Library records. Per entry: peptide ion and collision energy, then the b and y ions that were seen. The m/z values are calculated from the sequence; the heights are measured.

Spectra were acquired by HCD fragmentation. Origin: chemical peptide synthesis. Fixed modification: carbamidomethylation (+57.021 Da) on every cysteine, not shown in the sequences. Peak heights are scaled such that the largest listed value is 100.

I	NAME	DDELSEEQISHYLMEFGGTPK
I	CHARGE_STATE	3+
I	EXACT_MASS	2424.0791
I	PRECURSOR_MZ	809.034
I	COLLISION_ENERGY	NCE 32
m/z (Th) | Relative intensity | annotation
147.113 | 6 | y1
231.061 | 95 | b2
244.166 | 66 | y2
345.213 | 5 | y3
360.104 | 100 | b3
402.235 | 3 | y4
459.256 | 13 | y5
473.188 | 11 | b4
560.220 | 3 | b5
606.325 | 18 | y6
640.311 | 10 | y11^2+
683.827 | 8 | y12^2+
735.367 | 14 | y7
740.369 | 6 | y13^2+
804.398 | 8 | y14^2+
866.408 | 20 | y8
868.919 | 21 | y15^2+
933.441 | 17 | y16^2+
976.957 | 86 | y17^2+
979.492 | 19 | y9
1033.499 | 25 | y18^2+
1098.020 | 5 | y19^2+
1142.555 | 18 | y10
1279.614 | 13 | y11
1366.646 | 25 | y12
1446.602 | 2 | b12
1479.730 | 6 | y13

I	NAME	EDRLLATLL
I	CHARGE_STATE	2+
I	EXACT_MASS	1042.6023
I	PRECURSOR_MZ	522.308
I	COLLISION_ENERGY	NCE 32
m/z (Th) | Relative intensity | annotation
132.102 | 46 | y1
245.186 | 34 | y2
400.219 | 7 | b7^2+
401.178 | 4 | b3
514.262 | 5 | b4
627.346 | 16 | b5
698.383 | 30 | b6
799.431 | 100 | b7
912.515 | 49 | b8

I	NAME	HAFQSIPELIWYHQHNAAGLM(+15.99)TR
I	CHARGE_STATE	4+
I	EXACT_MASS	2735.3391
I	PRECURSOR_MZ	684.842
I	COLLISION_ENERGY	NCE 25
m/z (Th) | Relative intensity | annotation
209.103 | 9 | b2
286.135 | 6 | b5^2+
484.230 | 6 | b4
512.267 | 9 | b9^2+
534.253 | 6 | y13^3+
571.262 | 31 | b5
571.947 | 6 | y14^3+
593.308 | 9 | y5
609.642 | 9 | y15^3+
626.304 | 11 | y11^2+
664.345 | 9 | y6
667.995 | 11 | b16^3+
684.346 | 66 | b6
691.674 | 17 | b17^3+
707.836 | 20 | y12^2+
715.354 | 6 | b18^3+
735.382 | 6 | y7
800.875 | 51 | y13^2+
843.422 | 6 | y21^3+
849.425 | 3 | y8
857.418 | 29 | y14^2+
910.442 | 11 | b8
913.960 | 17 | y15^2+
978.481 | 9 | y16^2+
1023.526 | 11 | b9
1027.007 | 100 | y17^2+
1136.610 | 6 | b10

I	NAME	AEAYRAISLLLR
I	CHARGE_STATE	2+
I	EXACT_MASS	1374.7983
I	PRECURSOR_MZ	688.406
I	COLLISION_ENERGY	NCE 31
m/z (Th) | Relative intensity | annotation
175.119 | 51 | y1
201.087 | 18 | b2
272.124 | 16 | b3
288.203 | 5 | y2
514.371 | 4 | y4
588.367 | 100 | y10^2+
591.289 | 6 | b5
601.403 | 12 | y5
714.487 | 11 | y6
775.410 | 7 | b7
785.524 | 23 | y7
862.442 | 5 | b8
975.526 | 18 | b9
1088.610 | 30 | b10
1201.694 | 23 | b11

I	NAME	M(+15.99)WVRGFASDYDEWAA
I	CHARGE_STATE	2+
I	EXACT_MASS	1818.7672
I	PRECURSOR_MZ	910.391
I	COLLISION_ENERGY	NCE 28
m/z (Th) | Relative intensity | annotation
161.092 | 8 | y2
334.122 | 6 | b2
347.171 | 17 | y3
432.713 | 1 | b7^2+
433.190 | 7 | b3
476.229 | 3 | b8^2+
533.742 | 19 | b9^2+
589.292 | 8 | b4
615.274 | 7 | b10^2+
646.313 | 2 | b5
672.788 | 61 | b11^2+
737.309 | 53 | b12^2+
743.833 | 1 | y13^2+
793.381 | 16 | b6
830.348 | 34 | b13^2+
864.419 | 28 | b7
865.867 | 30 | b14^2+
951.451 | 15 | b8
1066.477 | 30 | b9
1229.541 | 19 | b10
1344.568 | 23 | b11
1387.591 | 1 | y12
1473.610 | 100 | b12
1486.660 | 2 | y13
1659.690 | 3 | b13

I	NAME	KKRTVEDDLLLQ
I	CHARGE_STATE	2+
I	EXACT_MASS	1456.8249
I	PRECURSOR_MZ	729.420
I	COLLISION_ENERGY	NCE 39
m/z (Th) | Relative intensity | annotation
147.076 | 100 | y1
257.197 | 1 | b2
260.160 | 46 | y2
371.732 | 2 | b6^2+
413.298 | 4 | b3
429.246 | 6 | b7^2+
486.759 | 46 | b8^2+
514.346 | 1 | b4
543.301 | 58 | b9^2+
599.843 | 27 | b10^2+
613.414 | 3 | b5
656.385 | 3 | b11^2+
742.457 | 8 | b6
857.484 | 21 | b7
972.511 | 65 | b8
1085.595 | 32 | b9
1198.679 | 18 | b10
1311.763 | 3 | b11

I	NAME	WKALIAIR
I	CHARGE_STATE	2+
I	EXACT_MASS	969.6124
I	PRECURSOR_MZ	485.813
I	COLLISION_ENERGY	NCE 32
m/z (Th) | Relative intensity | annotation
175.119 | 7 | y1
288.203 | 1 | y2
315.182 | 6 | b2
342.216 | 3 | b6^2+
359.240 | 7 | y3
386.219 | 5 | b3
392.774 | 9 | y7^2+
472.324 | 12 | y4
585.408 | 21 | y5
656.445 | 100 | y6
784.540 | 14 | y7

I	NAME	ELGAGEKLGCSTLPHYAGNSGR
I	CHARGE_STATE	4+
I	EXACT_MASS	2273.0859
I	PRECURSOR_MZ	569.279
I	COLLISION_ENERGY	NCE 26
m/z (Th) | Relative intensity | annotation
243.134 | 7 | b2
431.202 | 2 | y8^2+
473.886 | 2 | y13^3+
479.728 | 17 | y9^2+
490.237 | 3 | y5
536.270 | 4 | y10^2+
561.274 | 6 | y6
573.286 | 11 | y16^3+
586.794 | 5 | y11^2+
616.300 | 7 | y17^3+
630.310 | 16 | y12^2+
635.307 | 90 | y18^3+
658.987 | 16 | y19^3+
677.994 | 100 | y20^3+
710.325 | 5 | y13^2+
715.688 | 3 | y21^3+
724.337 | 6 | y7
738.836 | 11 | y14^2+
795.378 | 5 | y15^2+
861.396 | 1 | y8
958.449 | 5 | y9

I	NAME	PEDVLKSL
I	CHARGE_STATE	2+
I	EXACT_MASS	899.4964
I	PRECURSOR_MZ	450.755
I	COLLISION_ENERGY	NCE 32
m/z (Th) | Relative intensity | annotation
132.102 | 44 | y1
219.134 | 64 | y2
227.103 | 43 | b2
342.130 | 100 | b3
347.229 | 54 | y3
385.208 | 25 | b7^2+
441.198 | 80 | b4
460.313 | 20 | y4
554.282 | 31 | b5
559.381 | 6 | y5
674.408 | 21 | y6
682.377 | 8 | b6
803.451 | 22 | y7

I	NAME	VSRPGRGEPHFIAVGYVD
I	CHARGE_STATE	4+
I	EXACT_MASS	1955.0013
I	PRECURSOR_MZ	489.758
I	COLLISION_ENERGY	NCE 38
m/z (Th) | Relative intensity | annotation
134.045 | 55 | y1
187.108 | 1 | b2
233.113 | 11 | y2
343.209 | 7 | b3
358.525 | 21 | b10^3+
407.548 | 36 | b11^3+
420.228 | 7 | b8^2+
445.242 | 15 | b12^3+
468.754 | 5 | b9^2+
468.921 | 20 | b13^3+
520.951 | 2 | b15^3+
537.284 | 100 | b10^2+
610.818 | 63 | b11^2+
667.360 | 30 | b12^2+
702.878 | 57 | b13^2+
752.413 | 15 | b14^2+
780.923 | 74 | b15^2+
839.448 | 4 | b8
862.455 | 4 | b16^2+

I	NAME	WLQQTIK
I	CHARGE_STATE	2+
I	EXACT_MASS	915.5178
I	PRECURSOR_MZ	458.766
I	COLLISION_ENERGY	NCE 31
m/z (Th) | Relative intensity | annotation
147.113 | 24 | y1
260.197 | 10 | y2
300.171 | 14 | b2
361.245 | 15 | y3
428.229 | 4 | b3
489.303 | 19 | y4
617.362 | 76 | y5
730.446 | 100 | y6

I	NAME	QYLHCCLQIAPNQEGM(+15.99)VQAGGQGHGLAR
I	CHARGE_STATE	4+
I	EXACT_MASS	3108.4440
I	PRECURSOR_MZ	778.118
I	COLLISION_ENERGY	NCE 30
m/z (Th) | Relative intensity | annotation
175.119 | 7 | y1
246.156 | 6 | y2
292.129 | 2 | b2
398.215 | 2 | y8^2+
416.262 | 15 | y4
426.725 | 2 | y9^2+
431.670 | 2 | b6^2+
462.244 | 5 | y10^2+
488.212 | 13 | b7^2+
526.273 | 2 | y11^2+
542.272 | 2 | b4
552.242 | 47 | b8^2+
575.807 | 3 | y12^2+
608.292 | 40 | y18^3+
608.784 | 8 | b9^2+
610.342 | 14 | y6
631.971 | 7 | y19^3+
677.836 | 11 | y14^2+
702.303 | 3 | b5
738.401 | 2 | y7
742.357 | 6 | y15^2+
795.422 | 9 | y8
806.386 | 7 | y16^2+
852.443 | 30 | y9
863.408 | 15 | y17^2+
911.934 | 100 | y18^2+
923.481 | 27 | y10
947.453 | 17 | y19^2+
975.418 | 23 | b7
1003.995 | 3 | y20^2+
1051.539 | 20 | y11
1103.476 | 19 | b8
1150.608 | 9 | y12
1216.560 | 6 | b9
1287.597 | 13 | b10

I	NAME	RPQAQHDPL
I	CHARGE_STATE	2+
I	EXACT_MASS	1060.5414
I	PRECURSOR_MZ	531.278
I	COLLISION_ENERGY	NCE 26
m/z (Th) | Relative intensity | annotation
229.155 | 89 | y2
254.161 | 2 | b2
344.182 | 11 | y3
359.691 | 4 | b6^2+
417.204 | 67 | b7^2+
465.731 | 10 | b8^2+
481.241 | 3 | y4
581.315 | 7 | b5
718.374 | 18 | b6
833.401 | 100 | b7